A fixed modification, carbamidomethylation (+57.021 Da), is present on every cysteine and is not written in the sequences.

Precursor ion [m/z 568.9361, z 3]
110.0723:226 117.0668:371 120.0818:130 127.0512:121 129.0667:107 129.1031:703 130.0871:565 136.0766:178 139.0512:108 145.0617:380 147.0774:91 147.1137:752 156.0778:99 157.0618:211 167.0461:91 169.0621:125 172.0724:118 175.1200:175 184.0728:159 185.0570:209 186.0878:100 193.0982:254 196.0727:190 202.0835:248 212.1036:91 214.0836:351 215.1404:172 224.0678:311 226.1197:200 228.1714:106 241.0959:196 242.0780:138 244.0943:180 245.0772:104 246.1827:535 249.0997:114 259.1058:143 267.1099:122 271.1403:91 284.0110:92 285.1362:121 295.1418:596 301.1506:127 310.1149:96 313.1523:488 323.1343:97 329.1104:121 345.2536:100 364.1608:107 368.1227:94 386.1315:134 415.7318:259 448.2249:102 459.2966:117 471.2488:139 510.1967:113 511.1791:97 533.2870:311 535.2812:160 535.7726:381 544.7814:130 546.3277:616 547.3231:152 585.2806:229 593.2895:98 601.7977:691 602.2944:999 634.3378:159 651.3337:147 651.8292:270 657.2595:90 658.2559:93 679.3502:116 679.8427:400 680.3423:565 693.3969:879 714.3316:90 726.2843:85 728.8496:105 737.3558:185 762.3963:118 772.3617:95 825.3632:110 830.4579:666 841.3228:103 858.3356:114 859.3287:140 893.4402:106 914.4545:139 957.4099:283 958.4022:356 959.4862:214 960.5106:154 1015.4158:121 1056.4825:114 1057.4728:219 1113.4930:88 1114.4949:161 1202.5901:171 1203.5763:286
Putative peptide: GSSN[+0.9840]GVDQEHFSNVVK
Estimated confidence: 98%
Molecular formula: C71H109N21O28 | Error: +6.7 ppm | Matched intensity: 56% | Bonds covered: 12 of 15
Assignments: 110.0723 -> imm. H, 117.0668 -> a2, 120.0818 -> imm. F, 127.0512 -> b2-H2O, 129.1031 -> y1-H2O, 130.0871 -> y1-NH3, 145.0617 -> b2, 147.1137 -> y1, 184.0728 -> int SN-H2O, 202.0835 -> int SN, 214.0836 -> b3-H2O, 228.1714 -> y2-H2O, 244.0943 -> int DQ, 246.1827 -> y2, 249.0997 -> int EH-H2O, 267.1099 -> int EH, 285.1362 -> int HF, 301.1506 -> int SNV, 329.1104 -> b4-H2O, 345.2536 -> y3, 386.1315 -> b5-H2O, 415.7318 -> y7(2+), 448.2249 -> int FSNV, 459.2966 -> y4, 471.2488 -> y8-H2O(2+), 510.1967 -> int DQEH, 535.2812 -> y9-H2O(2+), 535.7726 -> y9-NH3(2+), 546.3277 -> y5, 593.2895 -> y10-NH3(2+), 601.7977 -> y10(2+), 602.2944 -> y10(2+) iso1, 651.3337 -> y11(2+), 679.8427 -> y12(2+), 680.3423 -> y12(2+) iso1, 693.3969 -> y6, 728.8496 -> y13-NH3(2+), 737.3558 -> y13(2+), 772.3617 -> y14-NH3(2+), 830.4579 -> y7, 1202.5901 -> y10

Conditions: The sample originates from Homo sapiens. Fragmentation technique: HCD.